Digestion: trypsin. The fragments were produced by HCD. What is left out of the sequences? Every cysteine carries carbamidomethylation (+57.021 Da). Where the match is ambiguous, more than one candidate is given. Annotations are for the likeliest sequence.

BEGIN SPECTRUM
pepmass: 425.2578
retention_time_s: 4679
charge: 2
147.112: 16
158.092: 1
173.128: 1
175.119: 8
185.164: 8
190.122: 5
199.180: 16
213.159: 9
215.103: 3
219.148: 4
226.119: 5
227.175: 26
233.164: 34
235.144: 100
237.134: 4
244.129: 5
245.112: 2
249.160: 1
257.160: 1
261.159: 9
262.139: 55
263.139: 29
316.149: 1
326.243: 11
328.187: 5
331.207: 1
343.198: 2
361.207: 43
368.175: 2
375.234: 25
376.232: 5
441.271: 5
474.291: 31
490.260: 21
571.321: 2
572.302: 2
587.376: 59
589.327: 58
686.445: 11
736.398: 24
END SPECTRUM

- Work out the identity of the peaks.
  235.144 -> a2, 587.376 -> y5, 262.139 -> y2, 361.207 -> y3, 474.291 -> y4, 263.139 -> b2, 227.175 -> int IL, 199.180 -> int IL-CO, 147.112 -> y1, 686.445 -> y6, 326.243 -> int VIL, 213.159 -> int VI, 185.164 -> int VI-CO, 441.271 -> int ILVD, 328.187 -> int LVD, 244.129 -> y2-H2O, 215.103 -> int VD, 245.112 -> y2-NH3, 343.198 -> y3-H2O

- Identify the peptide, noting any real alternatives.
  YVILVDK
P(correct): 99%
Further peaks fit a co-eluting peptide: LFVDTVR [z=2] - 175.119 -> y1, 261.159 -> b2, 375.234 -> y3, 490.260 -> y4, 589.327 -> y5, 736.398 -> y6